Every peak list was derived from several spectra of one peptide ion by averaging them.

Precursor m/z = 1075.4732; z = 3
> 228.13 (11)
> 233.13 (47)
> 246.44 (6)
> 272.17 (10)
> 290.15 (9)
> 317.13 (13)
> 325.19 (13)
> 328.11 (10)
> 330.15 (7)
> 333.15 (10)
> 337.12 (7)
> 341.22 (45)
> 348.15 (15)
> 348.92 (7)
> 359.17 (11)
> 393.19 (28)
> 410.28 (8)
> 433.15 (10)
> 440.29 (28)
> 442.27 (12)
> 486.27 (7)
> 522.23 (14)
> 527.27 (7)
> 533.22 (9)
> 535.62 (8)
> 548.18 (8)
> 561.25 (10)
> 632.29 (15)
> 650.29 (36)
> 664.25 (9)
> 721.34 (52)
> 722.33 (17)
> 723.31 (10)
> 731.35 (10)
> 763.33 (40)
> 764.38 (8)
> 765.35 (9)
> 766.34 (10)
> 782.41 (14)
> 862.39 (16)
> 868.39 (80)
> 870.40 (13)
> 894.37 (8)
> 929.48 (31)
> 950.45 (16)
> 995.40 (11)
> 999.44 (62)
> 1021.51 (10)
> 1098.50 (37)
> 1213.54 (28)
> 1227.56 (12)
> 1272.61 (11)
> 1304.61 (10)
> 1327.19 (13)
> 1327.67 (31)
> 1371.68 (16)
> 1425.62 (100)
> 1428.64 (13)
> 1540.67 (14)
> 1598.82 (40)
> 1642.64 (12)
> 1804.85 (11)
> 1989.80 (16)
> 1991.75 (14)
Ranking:
  VGC(+57.02)MLAMVPLYPYSCNPDDVMFAQESMR, 99%
Modified residues: carbamidomethylation on C3; Elemental formula: C139H214N34O42S6; Matched intensity: 49%; Backbone bonds with an ion: 16 of 27; Protein: 6-phospho-beta-glucosidase BglA (bglA, Q46829); Taxon: Escherichia coli
Assigned peaks:
b3	317.13
int PDD	328.11
int PYS-H2O	330.15
int PYS	348.15
y3	393.19
y4	522.23
b5	561.25
b6	632.29
y5	650.29
y6	721.34
b7	763.33
b8	862.39
y7	868.39
y17++	995.40
y8	999.44
y9	1098.50
y10	1213.54
y12	1425.62
y14	1642.64
y17	1989.80

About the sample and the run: Origin (species): Escherichia coli. Peptide fragmentation: HCD.